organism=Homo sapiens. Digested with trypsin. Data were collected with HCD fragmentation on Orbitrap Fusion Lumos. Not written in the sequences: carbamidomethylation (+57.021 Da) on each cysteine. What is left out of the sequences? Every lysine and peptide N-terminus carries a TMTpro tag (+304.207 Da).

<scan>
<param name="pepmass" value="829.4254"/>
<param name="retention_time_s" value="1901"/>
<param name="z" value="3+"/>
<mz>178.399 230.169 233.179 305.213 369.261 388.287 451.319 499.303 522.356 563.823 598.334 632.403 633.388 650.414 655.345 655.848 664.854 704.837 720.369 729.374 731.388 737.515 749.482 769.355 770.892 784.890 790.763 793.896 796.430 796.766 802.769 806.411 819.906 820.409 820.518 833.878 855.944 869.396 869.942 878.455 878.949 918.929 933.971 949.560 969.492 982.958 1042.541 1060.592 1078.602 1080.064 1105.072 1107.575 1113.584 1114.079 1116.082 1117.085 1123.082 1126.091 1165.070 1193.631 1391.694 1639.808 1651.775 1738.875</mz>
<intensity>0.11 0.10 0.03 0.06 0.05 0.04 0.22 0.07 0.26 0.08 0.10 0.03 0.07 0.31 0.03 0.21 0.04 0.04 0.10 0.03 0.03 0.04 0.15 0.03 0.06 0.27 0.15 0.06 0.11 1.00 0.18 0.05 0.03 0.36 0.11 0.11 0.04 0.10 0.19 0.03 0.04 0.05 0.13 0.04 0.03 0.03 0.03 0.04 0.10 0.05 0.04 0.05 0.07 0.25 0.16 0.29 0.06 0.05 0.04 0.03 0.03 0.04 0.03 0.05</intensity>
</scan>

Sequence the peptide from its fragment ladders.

The precursor m/z of 829.4254 at charge 3+ translates to a neutral mass of 2485.254 Da.

The y-ion series, read from the C-terminus, with a start of 19.018 (water plus a proton):
y1 451.319: +432.301 = K(+304.21)
y2 522.356: +71.037 = A
y3 650.414: +128.058 = Q
y4 749.482: +99.068 = V
y5 820.518: +71.036 = A
y6 949.560: +129.042 = E
y7 1078.602: +129.042 = E
y8 1193.631: +115.029 = D
From the end of the y ladder to the whole peptide (MH+): 1292.63 = residues left unassigned

The steps fix [1292.63 Da]DEEAVQAK, where a mass stands for residues that they leave open.

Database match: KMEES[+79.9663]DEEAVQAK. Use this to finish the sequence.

Gap 1292.63 -> [+304.2071]-K[+304.2071]MEES[+79.9663] (1292.633)
Its calculated mass is 2485.259 Da, and the precursor gives 2485.254.

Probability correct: 99%
Peak assignments:
305.213  intact tag
369.261  b1++
451.319  y1
499.303  b3++
522.356  y2
563.823  b4++
598.334  b5-H3PO4++
632.403  y3-H2O
633.388  y3-NH3
650.414  y3
655.848  b6-H3PO4++
704.837  b6++
720.369  b7-H3PO4++
737.515  b1
749.482  y4
769.355  b7++
784.890  b8-H3PO4++
796.766  p-H3PO4+++
820.409  b9-H3PO4++
820.518  y5
833.878  b8++
869.396  b9++
869.942  b10-H3PO4++
918.929  b10++
933.971  b11-H3PO4++
949.560  y6
969.492  b12-H3PO4++
982.958  b11++
1060.592  y7-H2O
1078.602  y7
1193.631  y8
1391.694  y10-H3PO4
1639.808  b9-H3PO4
1651.775  y12-H3PO4
1738.875  b10-H3PO4